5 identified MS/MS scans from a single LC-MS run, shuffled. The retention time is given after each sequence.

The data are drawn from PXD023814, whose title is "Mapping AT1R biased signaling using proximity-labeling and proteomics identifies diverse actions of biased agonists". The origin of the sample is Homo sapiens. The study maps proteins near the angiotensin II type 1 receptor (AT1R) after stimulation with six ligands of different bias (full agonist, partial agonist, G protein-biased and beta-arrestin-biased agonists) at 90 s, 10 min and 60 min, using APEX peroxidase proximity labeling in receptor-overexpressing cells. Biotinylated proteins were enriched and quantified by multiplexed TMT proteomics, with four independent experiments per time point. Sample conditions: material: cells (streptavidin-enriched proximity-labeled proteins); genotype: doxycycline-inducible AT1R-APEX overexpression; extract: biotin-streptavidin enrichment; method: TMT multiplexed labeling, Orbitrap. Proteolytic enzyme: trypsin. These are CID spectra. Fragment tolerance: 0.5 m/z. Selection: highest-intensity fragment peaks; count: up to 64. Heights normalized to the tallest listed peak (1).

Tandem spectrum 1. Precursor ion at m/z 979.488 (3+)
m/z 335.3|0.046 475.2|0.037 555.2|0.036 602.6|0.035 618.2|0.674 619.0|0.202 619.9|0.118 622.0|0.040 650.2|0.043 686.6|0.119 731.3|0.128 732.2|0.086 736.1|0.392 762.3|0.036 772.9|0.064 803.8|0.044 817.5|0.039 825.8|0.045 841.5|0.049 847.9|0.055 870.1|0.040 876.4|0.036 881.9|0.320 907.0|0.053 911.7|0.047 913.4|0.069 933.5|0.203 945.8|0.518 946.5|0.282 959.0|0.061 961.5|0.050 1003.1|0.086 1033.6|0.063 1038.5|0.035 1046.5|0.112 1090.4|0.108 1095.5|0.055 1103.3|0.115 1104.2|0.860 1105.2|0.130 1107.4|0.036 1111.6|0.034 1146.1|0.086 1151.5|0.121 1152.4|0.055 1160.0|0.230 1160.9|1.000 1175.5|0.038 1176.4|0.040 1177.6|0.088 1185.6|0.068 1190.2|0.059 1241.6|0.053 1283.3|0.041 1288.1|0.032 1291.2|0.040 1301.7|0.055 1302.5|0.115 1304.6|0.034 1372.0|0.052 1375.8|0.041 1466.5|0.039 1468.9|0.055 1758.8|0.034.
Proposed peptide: [TMT6plex]-ALGYHTQELEVYQELSDLPGEC[Carbamidomethyl]R
Posterior probability: 99%
Peak annotations: y2 335.3 | y5 618.2 | y5 M+1 619.0 | b9++ 622.0 | b10++ 686.6 | y6 731.3 | b11++ 736.1 | b12++ 817.5 | y14++ 847.9 | b13++ 881.9 | y8 933.5 | b14++ 945.8 | y9 1046.5 | b17++ 1103.3 | b8-H2O 1111.6 | b18++ 1160.0 | y10 1175.5 | b21++ 1301.7 | y12 1466.5
Elution time: 71.2 minutes

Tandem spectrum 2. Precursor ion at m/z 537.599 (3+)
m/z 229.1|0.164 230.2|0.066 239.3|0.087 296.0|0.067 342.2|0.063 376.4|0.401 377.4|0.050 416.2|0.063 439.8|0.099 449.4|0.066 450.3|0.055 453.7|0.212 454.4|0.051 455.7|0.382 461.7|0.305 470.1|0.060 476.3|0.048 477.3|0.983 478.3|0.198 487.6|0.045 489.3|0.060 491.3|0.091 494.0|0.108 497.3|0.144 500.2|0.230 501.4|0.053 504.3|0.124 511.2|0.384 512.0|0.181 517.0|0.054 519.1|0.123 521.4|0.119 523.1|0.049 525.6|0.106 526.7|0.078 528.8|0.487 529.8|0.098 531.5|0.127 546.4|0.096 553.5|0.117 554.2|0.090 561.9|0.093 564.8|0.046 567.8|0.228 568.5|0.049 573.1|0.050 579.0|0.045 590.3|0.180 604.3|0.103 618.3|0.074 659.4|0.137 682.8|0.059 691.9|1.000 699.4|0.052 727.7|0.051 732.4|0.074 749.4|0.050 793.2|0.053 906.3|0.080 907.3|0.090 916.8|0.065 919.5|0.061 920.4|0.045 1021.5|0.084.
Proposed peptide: [Acetyl]-ADPEVC[Carbamidomethyl]C[Carbamidomethyl]FITK[TMT6plex]
Posterior probability: 99%
Peak annotations: b2 229.1 | y2++ 239.3 | y1 376.4 | y1 M+1 377.4 | y5++ 449.4 | y2 477.3 | y2 M+1 478.3 | b8++ 511.2 | b5 554.2 | b9++ 567.8 | y7++ 579.0 | y3 590.3 | b10++ 618.3 | y9++ 691.9 | y10++ 749.4 | b8 1021.5
Elution time: 53.9 minutes

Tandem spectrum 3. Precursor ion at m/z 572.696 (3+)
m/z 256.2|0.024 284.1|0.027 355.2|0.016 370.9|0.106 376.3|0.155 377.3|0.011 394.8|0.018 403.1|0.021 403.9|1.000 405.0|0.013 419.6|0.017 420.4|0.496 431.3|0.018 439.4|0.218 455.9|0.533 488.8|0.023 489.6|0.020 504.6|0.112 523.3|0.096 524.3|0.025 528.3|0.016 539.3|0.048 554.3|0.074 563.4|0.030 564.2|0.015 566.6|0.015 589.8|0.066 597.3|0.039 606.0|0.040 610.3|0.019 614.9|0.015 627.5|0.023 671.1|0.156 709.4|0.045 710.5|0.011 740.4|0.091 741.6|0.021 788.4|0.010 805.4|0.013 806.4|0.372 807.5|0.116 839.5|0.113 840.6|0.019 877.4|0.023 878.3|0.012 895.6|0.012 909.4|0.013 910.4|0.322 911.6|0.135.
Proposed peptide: [TMT6plex]-QGVLLVAPWFK[TMT6plex]
Posterior probability: 99%
Peak annotations: b5++ 370.9 | y1 376.3 | y1 M+1 377.3 | y4++ 403.9 | b6++ 420.4 | y5++ 439.4 | b7++ 455.9 | y6++ 488.8 | b8++ 504.6 | y2 523.3 | y2 M+1 524.3 | b9++ 597.3 | b4 627.5 | b10++ 671.1 | y3 709.4 | y3 M+1 710.5 | b5 740.4 | b5 M+1 741.6 | y4 806.4 | y4 M+1 807.5 | b6 839.5 | b6 M+1 840.6 | y5 877.4 | y5 M+1 878.3 | b7 910.4 | b7 M+1 911.6
Elution time: 83.1 minutes

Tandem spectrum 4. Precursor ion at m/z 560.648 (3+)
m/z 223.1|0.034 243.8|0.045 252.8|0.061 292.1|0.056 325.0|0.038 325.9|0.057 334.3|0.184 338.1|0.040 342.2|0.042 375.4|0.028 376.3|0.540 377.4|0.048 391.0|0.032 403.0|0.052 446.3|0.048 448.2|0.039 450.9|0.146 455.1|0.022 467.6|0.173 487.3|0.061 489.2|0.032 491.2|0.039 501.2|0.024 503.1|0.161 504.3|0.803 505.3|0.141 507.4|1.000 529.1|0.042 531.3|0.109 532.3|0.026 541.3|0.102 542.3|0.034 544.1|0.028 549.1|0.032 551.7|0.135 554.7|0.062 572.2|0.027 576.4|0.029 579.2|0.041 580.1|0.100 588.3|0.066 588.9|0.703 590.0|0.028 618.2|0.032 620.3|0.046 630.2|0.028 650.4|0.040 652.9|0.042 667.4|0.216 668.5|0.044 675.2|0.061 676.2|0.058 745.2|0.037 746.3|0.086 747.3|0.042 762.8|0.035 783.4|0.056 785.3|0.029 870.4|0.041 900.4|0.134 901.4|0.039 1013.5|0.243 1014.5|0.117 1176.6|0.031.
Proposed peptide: [TMT6plex]-ESIPEDLYQK[TMT6plex]
Posterior probability: 99%
Peak annotations: y3++ 334.3 | y1 376.3 | y1 M+1 377.4 | b2 446.3 | y5++ 448.2 | b6++ 450.9 | y2-NH3 487.3 | y2 504.3 | y2 M+1 505.3 | b7++ 507.4 | a3 531.3 | b3-H2O 541.3 | b3-H2O M+1 542.3 | b8-H2O++ 580.1 | b8++ 588.9 | y3-NH3 650.4 | y3 667.4 | y3 M+1 668.5 | b6 900.4 | b6 M+1 901.4 | b7 1013.5 | b7 M+1 1014.5 | b8 1176.6
Elution time: 40.1 minutes

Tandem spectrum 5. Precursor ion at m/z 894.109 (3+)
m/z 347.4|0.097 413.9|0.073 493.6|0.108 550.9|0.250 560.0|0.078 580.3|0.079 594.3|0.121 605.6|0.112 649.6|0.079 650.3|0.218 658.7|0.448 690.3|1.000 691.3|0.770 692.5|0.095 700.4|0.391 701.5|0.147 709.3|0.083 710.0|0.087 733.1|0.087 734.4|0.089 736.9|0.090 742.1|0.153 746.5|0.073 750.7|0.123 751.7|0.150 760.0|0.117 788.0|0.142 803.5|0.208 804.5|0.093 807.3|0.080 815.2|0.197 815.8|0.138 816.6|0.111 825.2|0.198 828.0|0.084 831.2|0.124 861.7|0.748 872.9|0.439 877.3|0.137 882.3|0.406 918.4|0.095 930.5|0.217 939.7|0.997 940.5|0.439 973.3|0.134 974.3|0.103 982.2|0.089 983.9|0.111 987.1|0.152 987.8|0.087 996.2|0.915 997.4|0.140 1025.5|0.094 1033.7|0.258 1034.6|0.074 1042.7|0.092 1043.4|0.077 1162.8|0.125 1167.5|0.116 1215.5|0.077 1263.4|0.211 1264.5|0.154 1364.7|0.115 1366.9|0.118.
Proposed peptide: [TMT6plex]-LVYQHDDSETTEDDIPFVATR
Posterior probability: 99%
Peak annotations: y3 347.4 | b7++ 550.9 | b8++ 594.3 | b9++ 658.7 | y6 690.3 | b10-H2O++ 700.4 | b10++ 709.3 | b11++ 760.0 | y7 803.5 | y7 M+1 804.5 | b13-H2O++ 872.9 | b13++ 882.3 | y8 918.4 | b14-H2O++ 930.5 | b14++ 939.7 | b15-H2O++ 987.1 | b15++ 996.2 | y9 1033.7 | y9 M+1 1034.6 | b18++ 1167.5 | y11 1263.4 | y11 M+1 1264.5 | y12 1364.7
Elution time: 54.2 minutes